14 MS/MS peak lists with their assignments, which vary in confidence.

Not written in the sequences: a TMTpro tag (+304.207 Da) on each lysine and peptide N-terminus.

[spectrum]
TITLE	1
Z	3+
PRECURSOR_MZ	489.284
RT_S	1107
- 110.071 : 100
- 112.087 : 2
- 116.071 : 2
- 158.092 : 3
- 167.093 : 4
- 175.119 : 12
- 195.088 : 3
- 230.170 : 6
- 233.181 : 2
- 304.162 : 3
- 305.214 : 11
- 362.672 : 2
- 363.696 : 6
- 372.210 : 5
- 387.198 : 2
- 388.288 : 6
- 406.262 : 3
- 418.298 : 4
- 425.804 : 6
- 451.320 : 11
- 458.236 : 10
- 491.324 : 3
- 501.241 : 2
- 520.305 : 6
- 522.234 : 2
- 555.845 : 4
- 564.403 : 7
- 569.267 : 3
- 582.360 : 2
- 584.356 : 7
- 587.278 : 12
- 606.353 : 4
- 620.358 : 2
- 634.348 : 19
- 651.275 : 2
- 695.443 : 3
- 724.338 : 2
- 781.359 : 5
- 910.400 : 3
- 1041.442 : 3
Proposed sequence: TNNHMLK (fairly high)
Mods: only the fixed ones; Chemical formula: C51[13C]14H110N14[15N]4O17S; Protein's organism: Homo sapiens; Measured neutral mass: 1464.830 Da
Peak assignments:
imm. H: 110.071
cleaved tag: 305.214
b1: 406.262
y1: 451.320
b2: 520.305
y2: 564.403
a3: 606.353
b3: 634.348
y3: 695.443

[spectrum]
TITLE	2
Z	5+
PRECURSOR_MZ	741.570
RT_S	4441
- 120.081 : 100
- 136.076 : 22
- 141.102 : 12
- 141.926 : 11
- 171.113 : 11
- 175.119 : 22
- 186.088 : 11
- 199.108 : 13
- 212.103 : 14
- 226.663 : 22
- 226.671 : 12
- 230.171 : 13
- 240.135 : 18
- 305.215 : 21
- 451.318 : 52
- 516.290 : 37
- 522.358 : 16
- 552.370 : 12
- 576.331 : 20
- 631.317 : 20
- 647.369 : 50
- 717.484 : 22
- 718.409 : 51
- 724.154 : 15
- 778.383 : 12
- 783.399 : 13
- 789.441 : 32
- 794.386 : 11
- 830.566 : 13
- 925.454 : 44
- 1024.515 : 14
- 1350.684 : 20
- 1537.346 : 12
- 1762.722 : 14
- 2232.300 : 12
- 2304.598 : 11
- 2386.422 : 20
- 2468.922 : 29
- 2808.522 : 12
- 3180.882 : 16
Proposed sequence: unknown
Measured neutral mass: 3702.814 Da

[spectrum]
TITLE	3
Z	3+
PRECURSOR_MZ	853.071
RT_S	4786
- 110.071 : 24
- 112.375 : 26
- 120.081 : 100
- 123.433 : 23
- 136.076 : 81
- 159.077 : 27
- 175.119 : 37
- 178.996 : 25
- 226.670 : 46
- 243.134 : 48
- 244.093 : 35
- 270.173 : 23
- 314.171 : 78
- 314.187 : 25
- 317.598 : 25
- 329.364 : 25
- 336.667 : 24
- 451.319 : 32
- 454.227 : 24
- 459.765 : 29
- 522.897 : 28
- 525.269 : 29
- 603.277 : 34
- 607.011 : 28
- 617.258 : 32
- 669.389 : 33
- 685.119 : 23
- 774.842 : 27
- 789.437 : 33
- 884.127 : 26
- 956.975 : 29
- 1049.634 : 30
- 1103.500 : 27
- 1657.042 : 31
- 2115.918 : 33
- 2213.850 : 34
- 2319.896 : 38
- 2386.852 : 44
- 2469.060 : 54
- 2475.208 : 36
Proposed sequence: no reliable match
Measured neutral mass: 2556.191 Da

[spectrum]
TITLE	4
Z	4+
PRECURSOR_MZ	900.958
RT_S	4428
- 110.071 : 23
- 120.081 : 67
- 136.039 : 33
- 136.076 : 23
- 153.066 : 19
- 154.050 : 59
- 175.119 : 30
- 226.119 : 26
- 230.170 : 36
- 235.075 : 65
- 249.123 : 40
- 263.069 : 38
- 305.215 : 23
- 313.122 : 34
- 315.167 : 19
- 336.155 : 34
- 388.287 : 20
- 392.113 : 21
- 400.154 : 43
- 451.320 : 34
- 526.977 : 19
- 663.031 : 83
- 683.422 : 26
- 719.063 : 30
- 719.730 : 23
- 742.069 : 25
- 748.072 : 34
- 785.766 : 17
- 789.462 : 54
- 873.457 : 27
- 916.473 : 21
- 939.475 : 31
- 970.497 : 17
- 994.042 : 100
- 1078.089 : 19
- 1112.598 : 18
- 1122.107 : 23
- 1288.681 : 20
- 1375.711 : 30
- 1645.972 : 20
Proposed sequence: ERTELKPDFFDPASIM[+15.9949]DESVLGVSM[+15.9949]F (fairly high)
Mods: oxidation on M16 and oxidation on M25; Chemical formula: C148[13C]14H252N32[15N]4O51S2; Protein's organism: Homo sapiens; Measured neutral mass: 3599.803 Da
Peak assignments:
imm. F: 120.081
y2-CH4SO: 249.123
cleaved tag: 305.215
y2: 313.122
y3-CH4SO: 336.155
int(M[+15.9949]DE): 392.113
y3: 400.154
b11 3+: 663.031
b6 2+: 683.422
b13 3+: 719.063
b14 3+: 748.072
b15 3+: 785.766
b8 2+: 789.462
b11 2+: 994.042
b13 2+: 1078.089
b14-H2O 2+: 1112.598

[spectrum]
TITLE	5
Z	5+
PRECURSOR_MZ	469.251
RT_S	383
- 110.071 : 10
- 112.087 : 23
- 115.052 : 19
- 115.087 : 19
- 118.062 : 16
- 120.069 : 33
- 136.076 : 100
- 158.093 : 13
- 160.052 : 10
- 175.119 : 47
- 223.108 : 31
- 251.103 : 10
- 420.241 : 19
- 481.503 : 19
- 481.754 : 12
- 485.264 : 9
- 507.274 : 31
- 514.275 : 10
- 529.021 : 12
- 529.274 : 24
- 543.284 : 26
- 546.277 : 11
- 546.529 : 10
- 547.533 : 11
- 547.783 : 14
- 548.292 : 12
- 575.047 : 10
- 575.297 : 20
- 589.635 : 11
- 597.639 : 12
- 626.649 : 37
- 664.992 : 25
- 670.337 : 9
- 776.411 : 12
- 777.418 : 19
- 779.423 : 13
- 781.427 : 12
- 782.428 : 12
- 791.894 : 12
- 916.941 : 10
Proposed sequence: unidentified
Measured neutral mass: 2341.219 Da

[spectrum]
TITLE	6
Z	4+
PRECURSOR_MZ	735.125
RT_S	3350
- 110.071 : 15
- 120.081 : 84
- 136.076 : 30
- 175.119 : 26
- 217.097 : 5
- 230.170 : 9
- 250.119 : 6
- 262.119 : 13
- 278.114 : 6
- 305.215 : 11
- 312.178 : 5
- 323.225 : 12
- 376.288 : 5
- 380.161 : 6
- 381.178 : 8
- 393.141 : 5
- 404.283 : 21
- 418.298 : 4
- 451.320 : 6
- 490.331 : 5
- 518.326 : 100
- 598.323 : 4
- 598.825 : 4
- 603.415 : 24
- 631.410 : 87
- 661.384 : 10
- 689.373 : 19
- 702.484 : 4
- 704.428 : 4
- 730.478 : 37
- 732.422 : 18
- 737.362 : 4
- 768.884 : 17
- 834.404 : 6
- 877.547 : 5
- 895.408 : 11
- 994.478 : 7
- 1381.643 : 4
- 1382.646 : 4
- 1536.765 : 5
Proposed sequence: no peptide assigned
Measured neutral mass: 2936.471 Da

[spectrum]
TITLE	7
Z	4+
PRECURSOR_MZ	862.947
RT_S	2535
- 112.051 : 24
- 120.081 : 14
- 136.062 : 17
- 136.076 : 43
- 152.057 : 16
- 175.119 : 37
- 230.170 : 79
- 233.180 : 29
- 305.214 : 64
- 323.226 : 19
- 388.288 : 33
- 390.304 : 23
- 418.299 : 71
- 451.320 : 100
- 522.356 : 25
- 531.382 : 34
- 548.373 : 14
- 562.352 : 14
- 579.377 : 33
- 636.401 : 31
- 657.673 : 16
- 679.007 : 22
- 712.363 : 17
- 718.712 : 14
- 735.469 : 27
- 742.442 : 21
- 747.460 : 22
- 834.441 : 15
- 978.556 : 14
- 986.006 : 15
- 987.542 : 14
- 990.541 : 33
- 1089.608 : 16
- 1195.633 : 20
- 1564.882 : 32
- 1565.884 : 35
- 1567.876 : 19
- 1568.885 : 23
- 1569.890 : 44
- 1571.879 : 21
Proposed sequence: DRM[+15.9949]DKNASTFEDVTQVSSAYQK (low)
Measured neutral mass: 3447.759 Da
Peak assignments:
imm. F: 120.081
imm. Y: 136.076
cleaved tag: 305.214
y1: 451.320
y2-NH3: 562.352
y2: 579.377
b12 3+: 679.007
y3: 742.442
y6: 987.542

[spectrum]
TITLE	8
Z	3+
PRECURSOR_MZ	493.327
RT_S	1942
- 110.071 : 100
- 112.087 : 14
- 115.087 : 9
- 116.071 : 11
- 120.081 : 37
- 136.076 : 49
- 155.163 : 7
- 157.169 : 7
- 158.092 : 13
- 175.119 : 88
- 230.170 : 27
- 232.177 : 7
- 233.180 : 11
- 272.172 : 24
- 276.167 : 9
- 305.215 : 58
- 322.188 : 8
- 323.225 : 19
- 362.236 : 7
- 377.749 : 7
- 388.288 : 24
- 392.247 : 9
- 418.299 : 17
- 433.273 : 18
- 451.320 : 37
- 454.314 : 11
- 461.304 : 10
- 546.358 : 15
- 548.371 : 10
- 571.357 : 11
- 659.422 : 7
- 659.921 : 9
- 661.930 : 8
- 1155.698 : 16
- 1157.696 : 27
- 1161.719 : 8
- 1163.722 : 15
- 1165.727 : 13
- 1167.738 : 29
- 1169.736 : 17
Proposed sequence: LGKPSLVR (medium)
Measured neutral mass: 1476.959 Da
Peak assignments:
imm. R-NH3: 112.087
y1-NH3: 158.092
y1: 175.119
cleaved tag: 305.215
b1: 418.299
b3 2+: 454.314
b5 2+: 546.358
y5: 571.357

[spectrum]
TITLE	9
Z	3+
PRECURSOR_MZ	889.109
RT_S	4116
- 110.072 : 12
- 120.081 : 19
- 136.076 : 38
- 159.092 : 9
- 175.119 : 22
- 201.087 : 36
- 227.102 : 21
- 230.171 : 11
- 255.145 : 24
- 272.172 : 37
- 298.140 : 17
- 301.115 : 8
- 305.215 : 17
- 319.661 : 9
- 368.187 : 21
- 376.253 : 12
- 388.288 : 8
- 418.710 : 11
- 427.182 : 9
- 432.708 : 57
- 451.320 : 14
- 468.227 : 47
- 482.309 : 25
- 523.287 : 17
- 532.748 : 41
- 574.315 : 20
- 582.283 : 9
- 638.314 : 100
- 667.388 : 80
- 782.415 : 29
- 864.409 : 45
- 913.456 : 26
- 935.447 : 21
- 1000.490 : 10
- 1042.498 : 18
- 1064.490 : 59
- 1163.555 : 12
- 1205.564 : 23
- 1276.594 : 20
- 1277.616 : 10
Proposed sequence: AM[+15.9949]DPEAEVLLAYEMNGQPLPR selected as M+1 (fairly high)
Mods: oxidation on M2; Chemical formula: C110[13C]7H187N27[15N]2O37S2; Measured neutral mass: 2664.305 Da (M+1 peak)
Peak assignments:
imm. Y: 136.076
y1: 175.119
int(EA): 201.087
int(PE): 227.102
y2-NH3: 255.145
y2: 272.172
int(PEA): 298.140
cleaved tag: 305.215
b1: 376.253
int(PEAE): 427.182
y4: 482.309
b2: 523.287
b3-CH4SO: 574.315
b3: 638.314
y6: 667.388
b5: 864.409
b6: 935.447
b7-CH4SO: 1000.490
b7: 1064.490
b8: 1163.555

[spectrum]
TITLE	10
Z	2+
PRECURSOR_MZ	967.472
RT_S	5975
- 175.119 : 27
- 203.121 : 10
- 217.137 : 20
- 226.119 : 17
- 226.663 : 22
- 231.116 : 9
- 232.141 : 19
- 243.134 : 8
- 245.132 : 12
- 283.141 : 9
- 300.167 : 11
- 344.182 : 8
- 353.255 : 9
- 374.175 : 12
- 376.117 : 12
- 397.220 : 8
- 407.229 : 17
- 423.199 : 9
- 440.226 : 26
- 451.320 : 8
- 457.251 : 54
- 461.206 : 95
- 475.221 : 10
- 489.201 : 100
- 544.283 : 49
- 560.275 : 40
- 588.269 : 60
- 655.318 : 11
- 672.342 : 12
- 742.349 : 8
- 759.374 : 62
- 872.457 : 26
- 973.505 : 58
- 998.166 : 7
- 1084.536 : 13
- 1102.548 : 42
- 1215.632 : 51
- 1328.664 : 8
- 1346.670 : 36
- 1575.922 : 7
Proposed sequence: no peptide assigned
Measured neutral mass: 1932.929 Da

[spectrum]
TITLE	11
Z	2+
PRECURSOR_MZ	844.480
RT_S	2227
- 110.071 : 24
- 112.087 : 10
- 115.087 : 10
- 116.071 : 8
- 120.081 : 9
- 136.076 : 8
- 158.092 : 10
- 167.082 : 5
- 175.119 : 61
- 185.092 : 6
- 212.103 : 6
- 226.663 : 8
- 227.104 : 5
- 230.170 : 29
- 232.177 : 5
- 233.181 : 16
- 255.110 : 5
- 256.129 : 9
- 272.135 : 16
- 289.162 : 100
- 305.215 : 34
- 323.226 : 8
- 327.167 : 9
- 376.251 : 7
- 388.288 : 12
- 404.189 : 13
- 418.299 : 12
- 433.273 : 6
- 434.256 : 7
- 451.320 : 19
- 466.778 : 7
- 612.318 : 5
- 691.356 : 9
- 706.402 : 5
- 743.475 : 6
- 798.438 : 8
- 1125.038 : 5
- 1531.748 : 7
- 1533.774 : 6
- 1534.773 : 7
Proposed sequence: AGTATLAMSEK (medium)
Measured neutral mass: 1686.945 Da
Peak assignments:
cleaved tag: 305.215
b1: 376.251
b2: 433.273
y1: 451.320
b5: 706.402
y4: 798.438

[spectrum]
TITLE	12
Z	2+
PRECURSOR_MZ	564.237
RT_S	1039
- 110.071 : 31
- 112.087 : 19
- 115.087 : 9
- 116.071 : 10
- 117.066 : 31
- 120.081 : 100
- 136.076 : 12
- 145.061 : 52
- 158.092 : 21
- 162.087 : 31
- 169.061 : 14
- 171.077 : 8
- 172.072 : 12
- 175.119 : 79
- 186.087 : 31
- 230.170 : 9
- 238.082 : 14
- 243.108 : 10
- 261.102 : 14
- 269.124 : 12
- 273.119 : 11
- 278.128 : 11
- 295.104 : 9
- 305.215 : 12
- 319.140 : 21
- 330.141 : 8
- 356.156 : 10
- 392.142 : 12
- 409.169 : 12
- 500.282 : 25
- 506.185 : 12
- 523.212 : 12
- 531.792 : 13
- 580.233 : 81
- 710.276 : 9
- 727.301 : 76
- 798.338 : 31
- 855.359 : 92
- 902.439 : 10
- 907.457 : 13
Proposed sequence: unidentified
Measured neutral mass: 1126.459 Da

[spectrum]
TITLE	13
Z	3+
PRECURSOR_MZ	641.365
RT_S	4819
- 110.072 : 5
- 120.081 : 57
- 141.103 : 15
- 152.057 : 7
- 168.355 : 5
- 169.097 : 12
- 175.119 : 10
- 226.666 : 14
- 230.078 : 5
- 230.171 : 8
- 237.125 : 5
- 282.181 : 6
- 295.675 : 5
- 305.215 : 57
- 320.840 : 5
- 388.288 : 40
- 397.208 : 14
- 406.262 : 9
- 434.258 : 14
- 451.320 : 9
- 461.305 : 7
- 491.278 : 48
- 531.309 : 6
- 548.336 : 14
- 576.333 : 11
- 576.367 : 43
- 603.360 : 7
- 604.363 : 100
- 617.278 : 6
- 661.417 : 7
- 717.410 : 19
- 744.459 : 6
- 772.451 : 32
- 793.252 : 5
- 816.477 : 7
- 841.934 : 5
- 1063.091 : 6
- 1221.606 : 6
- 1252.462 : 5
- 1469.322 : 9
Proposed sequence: no confident match
Measured neutral mass: 1921.073 Da

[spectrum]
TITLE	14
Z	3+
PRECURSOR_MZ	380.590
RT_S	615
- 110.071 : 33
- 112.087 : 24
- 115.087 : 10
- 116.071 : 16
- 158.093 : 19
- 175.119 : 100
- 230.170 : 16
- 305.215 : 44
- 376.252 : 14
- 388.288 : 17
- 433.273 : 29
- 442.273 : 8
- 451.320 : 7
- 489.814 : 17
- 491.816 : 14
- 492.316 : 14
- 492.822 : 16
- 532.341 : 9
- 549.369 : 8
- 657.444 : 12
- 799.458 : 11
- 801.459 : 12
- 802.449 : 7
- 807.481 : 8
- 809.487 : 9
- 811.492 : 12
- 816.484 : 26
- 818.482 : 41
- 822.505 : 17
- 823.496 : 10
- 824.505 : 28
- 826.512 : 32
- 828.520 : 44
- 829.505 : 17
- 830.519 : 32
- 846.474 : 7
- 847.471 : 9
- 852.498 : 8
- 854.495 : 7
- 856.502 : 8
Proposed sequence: unassigned
Measured neutral mass: 1138.748 Da

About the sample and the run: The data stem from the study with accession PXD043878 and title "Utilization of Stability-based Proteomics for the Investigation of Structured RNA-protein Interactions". Sample source (organism): Homo sapiens. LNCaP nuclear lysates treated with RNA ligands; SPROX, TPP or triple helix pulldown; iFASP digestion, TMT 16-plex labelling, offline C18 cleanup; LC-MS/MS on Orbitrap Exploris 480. Conditions of this sample: strain: LNCaP; material: nuclear lysate. The digestion used trypsin. Mass spectrometer: Orbitrap Exploris 480. Fragmentation method: HCD.